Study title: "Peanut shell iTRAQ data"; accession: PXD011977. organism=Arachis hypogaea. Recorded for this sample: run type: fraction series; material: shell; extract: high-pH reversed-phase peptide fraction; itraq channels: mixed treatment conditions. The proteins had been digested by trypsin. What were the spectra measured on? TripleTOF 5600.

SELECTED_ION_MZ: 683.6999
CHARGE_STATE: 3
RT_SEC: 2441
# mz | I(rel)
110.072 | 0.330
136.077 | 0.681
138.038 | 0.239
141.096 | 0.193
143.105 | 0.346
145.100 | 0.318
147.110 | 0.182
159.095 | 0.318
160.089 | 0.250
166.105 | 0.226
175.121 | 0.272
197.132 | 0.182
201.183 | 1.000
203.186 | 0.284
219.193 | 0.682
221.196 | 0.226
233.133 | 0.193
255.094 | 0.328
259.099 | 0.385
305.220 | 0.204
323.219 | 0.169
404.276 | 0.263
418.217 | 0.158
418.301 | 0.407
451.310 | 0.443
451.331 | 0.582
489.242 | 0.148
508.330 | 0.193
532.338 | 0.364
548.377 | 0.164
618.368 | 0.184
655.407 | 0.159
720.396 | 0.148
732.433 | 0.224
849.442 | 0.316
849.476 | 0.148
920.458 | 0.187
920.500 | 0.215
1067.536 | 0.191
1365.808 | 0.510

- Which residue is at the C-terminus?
  The residue is lysine (K).

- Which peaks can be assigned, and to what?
  451.310 (y1), 508.330 (y2), 655.407 (y3), 418.301 (b1), 532.338 (b2), 720.396 (b4), 849.442 (b5), 920.458 (b6), 1067.536 (b7)

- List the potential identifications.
  [+304.2054]-LNMGEAFAQGAFGK[+304.2054]
Probability correct: 90%

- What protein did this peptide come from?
  non-specific serine/threonine protein kinase (Ahy_A05g023424, A0A444YZ58), residues 133 to 146 (not unique: other genes encoding it, 4).

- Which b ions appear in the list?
  b1, b2, b4, b5, b6 and b7.

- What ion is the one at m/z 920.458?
  m/z 920.458 represents b6, namely the first 6 residues (LNMGEA), charge 1+.

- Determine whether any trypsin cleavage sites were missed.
  Missed sites: 0.